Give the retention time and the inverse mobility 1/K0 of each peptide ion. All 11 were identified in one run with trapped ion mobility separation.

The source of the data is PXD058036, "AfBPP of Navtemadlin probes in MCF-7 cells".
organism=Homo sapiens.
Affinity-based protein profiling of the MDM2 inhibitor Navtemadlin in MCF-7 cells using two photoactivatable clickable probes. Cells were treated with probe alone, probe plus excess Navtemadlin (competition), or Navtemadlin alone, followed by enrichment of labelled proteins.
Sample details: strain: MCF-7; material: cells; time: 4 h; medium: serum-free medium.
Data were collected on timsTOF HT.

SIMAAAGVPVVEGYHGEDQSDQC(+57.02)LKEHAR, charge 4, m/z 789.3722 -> 1/K0 0.999, RT 9.5 min
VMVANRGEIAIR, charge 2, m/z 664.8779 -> 1/K0 1.037, RT 7.6 min
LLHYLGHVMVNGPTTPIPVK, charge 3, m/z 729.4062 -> 1/K0 0.887, RT 13.8 min
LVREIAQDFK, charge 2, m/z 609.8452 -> 1/K0 0.959, RT 8.6 min
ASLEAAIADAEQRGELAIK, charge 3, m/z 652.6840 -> 1/K0 0.917, RT 16.4 min
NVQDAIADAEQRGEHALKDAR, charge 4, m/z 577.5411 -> 1/K0 0.866, RT 13.4 min
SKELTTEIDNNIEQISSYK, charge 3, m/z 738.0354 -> 1/K0 0.887, RT 14.2 min
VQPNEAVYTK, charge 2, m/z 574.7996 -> 1/K0 0.866, RT 4.9 min
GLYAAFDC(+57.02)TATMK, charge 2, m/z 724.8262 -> 1/K0 0.991, RT 12.8 min
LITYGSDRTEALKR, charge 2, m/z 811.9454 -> 1/K0 1.083, RT 6.5 min
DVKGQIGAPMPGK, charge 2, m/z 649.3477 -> 1/K0 0.930, RT 6.6 min